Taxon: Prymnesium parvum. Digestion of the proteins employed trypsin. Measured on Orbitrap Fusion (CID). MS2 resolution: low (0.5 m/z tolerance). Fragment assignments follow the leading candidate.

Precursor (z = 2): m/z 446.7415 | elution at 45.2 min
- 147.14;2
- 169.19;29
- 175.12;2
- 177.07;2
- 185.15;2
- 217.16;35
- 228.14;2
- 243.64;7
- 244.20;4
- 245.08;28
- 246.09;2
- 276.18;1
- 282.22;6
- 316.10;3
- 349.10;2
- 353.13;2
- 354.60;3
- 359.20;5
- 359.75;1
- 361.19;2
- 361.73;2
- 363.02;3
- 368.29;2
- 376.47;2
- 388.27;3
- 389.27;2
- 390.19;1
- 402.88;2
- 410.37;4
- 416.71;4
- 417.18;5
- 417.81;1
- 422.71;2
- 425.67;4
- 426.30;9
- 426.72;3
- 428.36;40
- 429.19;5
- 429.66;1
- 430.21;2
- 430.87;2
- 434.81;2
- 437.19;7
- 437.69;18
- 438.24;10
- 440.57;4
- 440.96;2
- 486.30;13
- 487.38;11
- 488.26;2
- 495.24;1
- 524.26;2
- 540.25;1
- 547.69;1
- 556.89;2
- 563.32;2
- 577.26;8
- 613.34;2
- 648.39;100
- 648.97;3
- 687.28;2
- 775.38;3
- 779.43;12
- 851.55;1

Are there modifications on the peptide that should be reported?
No reportable modification.

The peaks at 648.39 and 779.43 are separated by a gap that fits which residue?
Observed difference: 131.04. Matching residue: methionine (M). Residue mass: 131.04.

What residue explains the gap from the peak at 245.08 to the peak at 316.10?
Here the gap is 71.02, a match for alanine (A) with its residue mass of 71.04.

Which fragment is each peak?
[(577.26, "y5"), (648.39, "y6"), (779.43, "y7"), (245.08, "b2"), (316.10, "b3"), (217.16, "a2"), (437.69, "precursor-H2O²⁺")]

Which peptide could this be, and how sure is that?
LMADLTTK [very high, 99%]

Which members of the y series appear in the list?
y5, y6 and y7.

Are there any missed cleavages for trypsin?
No missed sites.

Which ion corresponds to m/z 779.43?
The ion y7 accounts for m/z 779.43: the last 7 residues (MADLTTK), charge 1+.

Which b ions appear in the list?
b2 and b3.